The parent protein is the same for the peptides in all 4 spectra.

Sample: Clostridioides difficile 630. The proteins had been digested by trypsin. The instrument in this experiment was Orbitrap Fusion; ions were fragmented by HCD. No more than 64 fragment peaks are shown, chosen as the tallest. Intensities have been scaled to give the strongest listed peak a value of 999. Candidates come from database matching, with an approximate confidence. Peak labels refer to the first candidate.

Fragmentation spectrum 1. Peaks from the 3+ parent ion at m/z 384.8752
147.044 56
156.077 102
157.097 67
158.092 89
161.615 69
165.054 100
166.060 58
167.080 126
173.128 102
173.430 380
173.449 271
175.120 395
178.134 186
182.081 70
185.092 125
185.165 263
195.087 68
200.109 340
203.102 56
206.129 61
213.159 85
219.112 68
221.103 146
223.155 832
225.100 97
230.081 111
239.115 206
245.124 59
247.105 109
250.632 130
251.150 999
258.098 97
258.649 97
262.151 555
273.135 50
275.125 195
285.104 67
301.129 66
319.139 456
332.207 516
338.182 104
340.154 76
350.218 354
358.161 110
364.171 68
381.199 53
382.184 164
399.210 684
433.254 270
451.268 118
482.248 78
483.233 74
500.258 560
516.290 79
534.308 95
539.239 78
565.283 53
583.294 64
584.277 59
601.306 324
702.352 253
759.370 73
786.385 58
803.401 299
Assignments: y1 +R at 175.12, y2 +S at 262.15, y3 +H at 399.21, y3^2 at 200.11, y4 +T at 500.26, y4^2 at 250.63, y5 +T at 601.31, y6 +T at 702.35, y7 +T at 803.40, b2 +HL at 251.15, b3 +V at 350.22, b4 +T at 451.27, y1-17 at 158.09, y2-17 at 245.12, y3-18 at 381.20, y3-17 at 382.18, y4-18 at 482.25, y4-17 at 483.23, y5-18 at 583.29, y5-17 at 584.28, b3-18 at 332.21, b4-18 at 433.25, b5-18 at 534.31, a2 at 223.16, int(TT-18) at 185.09, int(LV-28) at 185.17, int(TT) at 203.10, int(LV) at 213.16, int(TH-18) at 221.10, int(HS) at 225.10, int(TH) at 239.12
ID: HLVTTTTHSR [99%]

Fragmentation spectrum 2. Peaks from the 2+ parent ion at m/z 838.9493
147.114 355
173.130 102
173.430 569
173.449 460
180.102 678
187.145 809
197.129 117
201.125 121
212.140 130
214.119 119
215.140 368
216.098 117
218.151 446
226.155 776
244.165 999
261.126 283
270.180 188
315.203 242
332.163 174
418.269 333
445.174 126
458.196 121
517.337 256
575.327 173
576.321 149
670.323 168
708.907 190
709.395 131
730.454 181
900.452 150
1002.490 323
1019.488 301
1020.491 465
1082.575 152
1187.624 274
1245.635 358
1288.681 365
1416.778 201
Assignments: y1 +K at 147.11, y2 +A at 218.15, y4 +SI at 418.27, y5 +V at 517.34, y7 +NV at 730.45, y11 at 1187.62, y12 +T at 1288.68, y13 +K at 1416.78, b2 +LM[+15.9949] at 261.13, y2-17 at 201.13, b2-64 at 197.13
ID: LM[+15.9949]KTNDEVNVVSIAK [99%]

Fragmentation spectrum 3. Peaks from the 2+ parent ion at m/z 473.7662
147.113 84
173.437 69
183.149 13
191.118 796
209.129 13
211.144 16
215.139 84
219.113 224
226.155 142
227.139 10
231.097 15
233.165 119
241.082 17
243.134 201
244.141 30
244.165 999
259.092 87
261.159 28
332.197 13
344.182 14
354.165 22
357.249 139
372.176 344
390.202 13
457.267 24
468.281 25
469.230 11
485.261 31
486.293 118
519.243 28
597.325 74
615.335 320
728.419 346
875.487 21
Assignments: y1 +K at 147.11, y2 +P at 244.17, y3 +L at 357.25, y4 +E at 486.29, y5 +E at 615.34, y6 +I at 728.42, y7 +F at 875.49, b2 +AF at 219.11, b3 +I at 332.20, y2-18 at 226.16, y2-17 at 227.14, y4-18 at 468.28, y5-18 at 597.33, a2 at 191.12, int(LP-28) at 183.15, int(LP) at 211.14, int(IE-28) at 215.14, int(EE-28) at 231.10, int(FI-28) at 233.17, int(EE-18) at 241.08, int(IE) at 243.13, int(EE) at 259.09, int(FI) at 261.16, int(IEE-18) at 354.17, int(IEE) at 372.18, int(FIE) at 390.20, int(EELP) at 469.23, int(IEEL) at 485.26, int(FIEE) at 519.24
ID: AFIEELPK [99%]

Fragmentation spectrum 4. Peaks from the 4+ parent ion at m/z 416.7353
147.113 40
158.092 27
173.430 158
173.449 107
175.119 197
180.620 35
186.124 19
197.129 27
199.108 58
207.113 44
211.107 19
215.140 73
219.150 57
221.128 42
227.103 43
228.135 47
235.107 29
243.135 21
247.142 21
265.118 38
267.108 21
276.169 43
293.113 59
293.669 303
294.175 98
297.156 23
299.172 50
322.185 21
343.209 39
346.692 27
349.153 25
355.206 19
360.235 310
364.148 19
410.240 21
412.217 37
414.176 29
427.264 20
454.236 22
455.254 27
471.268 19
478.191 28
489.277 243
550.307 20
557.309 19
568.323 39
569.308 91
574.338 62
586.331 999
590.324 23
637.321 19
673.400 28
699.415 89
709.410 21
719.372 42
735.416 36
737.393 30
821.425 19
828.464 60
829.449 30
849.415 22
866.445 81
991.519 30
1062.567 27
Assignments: y1 +R at 175.12, y3 +GK at 360.24, y3^2 at 180.62, y4 +E at 489.28, y5 +P at 586.33, y5^2 at 293.67, y6 +I at 699.42, y7 +E at 828.46, y8 +Y at 991.52, y9 +A at 1062.57, b2 +VF at 247.14, b6 at 673.40, y1-17 at 158.09, y3-17 at 343.21, y4-18 at 471.27, y5-18 at 568.32, y5-17 at 569.31, a2 at 219.15, int(GK) at 186.12, int(PE-28) at 199.11, int(AY-28) at 207.11, int(EI-28) at 215.14, int(PE) at 227.10, int(LN) at 228.14, int(AY) at 235.11, int(EI) at 243.14, int(YE-28) at 265.12, int(FK) at 276.17, int(YE) at 293.11, int(LNA) at 299.17, int(NAY) at 349.15, int(AYE) at 364.15, int(PEGK) at 412.22, int(KLNA) at 427.26, int(NAYE) at 478.19
ID: VFKLNAYEIPEGKR [99%]

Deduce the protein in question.
DNA gyrase subunit A (gyrA, Q18C90).

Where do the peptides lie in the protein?
AFIEELPK (245-252), HLVTTTTHSR (544-553), VFKLNAYEIPEGKR (563-576), LMKTNDEVNVVSIAK (788-802).

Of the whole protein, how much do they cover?
Coverage by residue: 47 of 808 (6%).